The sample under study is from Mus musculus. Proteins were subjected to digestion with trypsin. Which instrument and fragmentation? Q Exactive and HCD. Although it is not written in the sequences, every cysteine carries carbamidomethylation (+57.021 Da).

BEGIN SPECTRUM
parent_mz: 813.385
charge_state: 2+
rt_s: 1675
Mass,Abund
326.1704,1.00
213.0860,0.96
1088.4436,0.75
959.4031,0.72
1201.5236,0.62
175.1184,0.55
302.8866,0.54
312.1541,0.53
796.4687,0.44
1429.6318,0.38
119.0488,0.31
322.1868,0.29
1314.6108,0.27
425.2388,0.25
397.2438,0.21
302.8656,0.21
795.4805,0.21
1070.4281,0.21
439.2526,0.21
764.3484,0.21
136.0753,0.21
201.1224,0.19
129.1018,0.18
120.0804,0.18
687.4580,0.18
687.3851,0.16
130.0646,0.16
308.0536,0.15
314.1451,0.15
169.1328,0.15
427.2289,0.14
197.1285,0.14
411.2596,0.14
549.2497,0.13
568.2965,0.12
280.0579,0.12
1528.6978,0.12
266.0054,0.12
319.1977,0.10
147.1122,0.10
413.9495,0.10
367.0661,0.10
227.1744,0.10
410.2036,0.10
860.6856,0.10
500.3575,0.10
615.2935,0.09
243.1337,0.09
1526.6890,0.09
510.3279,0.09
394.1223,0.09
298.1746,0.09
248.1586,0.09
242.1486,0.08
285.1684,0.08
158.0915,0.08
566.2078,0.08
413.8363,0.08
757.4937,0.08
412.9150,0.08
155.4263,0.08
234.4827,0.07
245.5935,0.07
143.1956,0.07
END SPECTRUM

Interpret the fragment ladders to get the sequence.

The precursor ion (m/z 813.385, charge 2+) has a neutral mass of 1624.755 Da.

y fragments, read from the C-terminus, starting with one water and one proton (19.018):
y1 175.1184: +156.1006 = R
y2 322.1868: +147.0684 = F
y 959.4031: +637.2163 = a gap, not read here
y 1088.4436: +129.0405 = E
y 1201.5236: +113.0800 = L/I
y 1314.6108: +113.0872 = L/I
y 1429.6318: +115.0210 = D
y 1526.6890: +97.0572 = P
Remainder from the last y ion to MH+: 99.07 = V

Start at 1.007 (a proton) and follow the b series from the N-terminus:
b2 197.1285: +196.1212 = a mass that would fit P + V
b3 312.1541: +115.0256 = D
b4 425.2388: +113.0847 = L/I

The steps fix VPDLLE[gap 637.2163]FR, where a mass stands for residues that they leave open. Each L may be isoleucine.

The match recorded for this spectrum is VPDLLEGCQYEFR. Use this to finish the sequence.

The gap of 637.2163 is GC[+57.0215]QYE, calculated 637.217.
Its calculated mass is 1624.756 Da, and the precursor gives 1624.755.

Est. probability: 99%
Peak identities: 175.1184 = y(1), 322.1868 = y(2), 959.4031 = y(7), 1088.4436 = y(8), 1201.5236 = y(9), 1314.6108 = y(10), 1429.6318 = y(11), 1526.6890 = y(12), 197.1285 = b(2), 312.1541 = b(3), 425.2388 = b(4), 158.0915 = y(1)-NH3, 1070.4281 = y(8)-H2O, 169.1328 = a(2), 397.2438 = a(4), 326.1704 = int PDL, 439.2526 = int PDLL, 568.2965 = int PDLLE, 120.0804 = imm. F, 136.0753 = imm. Y